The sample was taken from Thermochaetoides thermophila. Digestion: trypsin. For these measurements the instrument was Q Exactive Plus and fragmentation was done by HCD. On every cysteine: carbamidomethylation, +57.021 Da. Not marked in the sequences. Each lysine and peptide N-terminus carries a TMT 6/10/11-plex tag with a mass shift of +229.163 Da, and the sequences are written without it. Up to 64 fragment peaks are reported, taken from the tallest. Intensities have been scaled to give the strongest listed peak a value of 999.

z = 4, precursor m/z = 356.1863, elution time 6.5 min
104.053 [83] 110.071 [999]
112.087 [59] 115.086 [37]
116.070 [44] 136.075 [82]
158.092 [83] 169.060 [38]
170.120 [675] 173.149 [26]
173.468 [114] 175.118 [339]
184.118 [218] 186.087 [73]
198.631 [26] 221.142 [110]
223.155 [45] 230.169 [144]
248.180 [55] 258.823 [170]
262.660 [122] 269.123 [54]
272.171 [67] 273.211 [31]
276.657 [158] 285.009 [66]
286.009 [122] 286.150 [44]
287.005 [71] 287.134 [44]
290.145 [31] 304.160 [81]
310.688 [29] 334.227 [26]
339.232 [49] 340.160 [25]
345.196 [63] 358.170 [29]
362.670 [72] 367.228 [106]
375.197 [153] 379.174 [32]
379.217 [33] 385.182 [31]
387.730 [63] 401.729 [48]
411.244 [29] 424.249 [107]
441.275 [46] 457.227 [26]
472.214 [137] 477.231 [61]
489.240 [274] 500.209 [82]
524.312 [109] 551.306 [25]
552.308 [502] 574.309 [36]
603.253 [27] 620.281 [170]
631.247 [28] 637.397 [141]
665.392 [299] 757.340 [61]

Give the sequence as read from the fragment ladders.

The precursor sits at m/z 356.1863 with charge 4+, so the neutral mass is 1420.716 Da.

y series (read from the C-terminus; start 19.018, water plus a proton):
y1 175.118: +156.100 = R
y2 304.160: +129.042 = perhaps E
y3 375.197: +71.037 = A
y4 489.240: +114.043 = N
y5 620.281: +131.041 = M
y6 757.340: +137.059 = H
Delta mass, final y ion to intact peptide (MH+): 664.38 = an unread stretch

b ladder as read from the N-terminus, with a proton (1.007) as the base:
b1 367.228: +366.221 = H with the terminal +229.16
b2 424.249: +57.021 = G
b3 552.308: +128.059 = Q
b4 665.392: +113.084 = L/I

What the steps support is HGQLHMNA[129.042]R; they leave the rest open. Leu and Ile weigh the same, so both are written L.

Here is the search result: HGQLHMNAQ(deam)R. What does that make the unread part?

129.042: Q(deam), 129.043 by calculation
Peptide mass: 1420.720 Da (calculated).

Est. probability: 0.99
Ion assignments:
y1 175.118
y2 304.160
y3 375.197
y4 489.240
y5 620.281
y6 757.340
y6(2+) 379.174
b1 367.228
b1(2+) 184.118
b2 424.249
b3 552.308
b3(2+) 276.657
b4 665.392
b5(2+) 401.729
y1-17 158.092
y2-18 286.150
y2-17 287.134
y3-17 358.170
y4-17 472.214
y5-17 603.253
a1 339.232
a3 524.312
a4 637.397
internal-GQ 186.087
immonium M 104.053
immonium H 110.071
immonium R-17 112.087
intact tag 230.169